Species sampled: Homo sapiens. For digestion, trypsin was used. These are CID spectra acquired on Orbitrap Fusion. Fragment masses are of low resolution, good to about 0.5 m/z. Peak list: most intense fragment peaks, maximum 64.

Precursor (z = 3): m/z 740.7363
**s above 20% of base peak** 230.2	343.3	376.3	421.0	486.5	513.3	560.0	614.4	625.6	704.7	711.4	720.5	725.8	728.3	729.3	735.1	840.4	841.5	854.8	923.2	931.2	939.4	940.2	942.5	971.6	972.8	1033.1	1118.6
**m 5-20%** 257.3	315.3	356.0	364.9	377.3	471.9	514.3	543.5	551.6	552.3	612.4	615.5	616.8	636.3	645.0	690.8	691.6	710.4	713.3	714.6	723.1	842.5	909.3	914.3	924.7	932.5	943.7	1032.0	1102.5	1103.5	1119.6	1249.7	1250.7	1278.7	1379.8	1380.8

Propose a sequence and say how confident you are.
[TMT6plex]-LPTAEVMFC[Carbamidomethyl]TLNTHK[TMT6plex]
Est. probability: 0.99

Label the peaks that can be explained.
ion	m/z
y1	376.3
y2	513.3
y2(2+)	257.3
y3	614.4
y4	728.3
y4(2+)	364.9
y5	841.5
y6	942.5
y6(2+)	471.9
y7	1102.5
y7(2+)	552.3
y8	1249.7
y8(2+)	625.6
y9	1380.8
y14(2+)	939.4
b1	343.3
b4	612.4
b7	971.6
b7(2+)	486.5
b8	1118.6
b8(2+)	560.0
b9	1278.7
b10	1379.8
b13(2+)	854.8
b14(2+)	923.2
y4-18	710.4
y4-17	711.4
a1	315.3
y9(2+) or b10(2+)	690.8
y12(2+) or b6	840.4
prec-18(3+)	735.1
y1 13C	377.3
y2 13C	514.3
y3 13C	615.5
y5 13C	842.5
y6 13C	943.7
y7 13C	1103.5
b8 13C	1119.6
y8 13C	1250.7

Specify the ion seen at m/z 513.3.
m/z 513.3 is identified as y2, representing the last 2 residues (HK), charge 1+.

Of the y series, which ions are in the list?
y1, y2, y3, y4, y5, y6, y7, y8, y9 and y14.

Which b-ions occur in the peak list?
b1, b4, b7, b8, b9, b10, b13 and b14.

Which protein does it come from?
PDZ domain-containing protein GIPC1 (GIPC1, O14908), residues 92 to 106.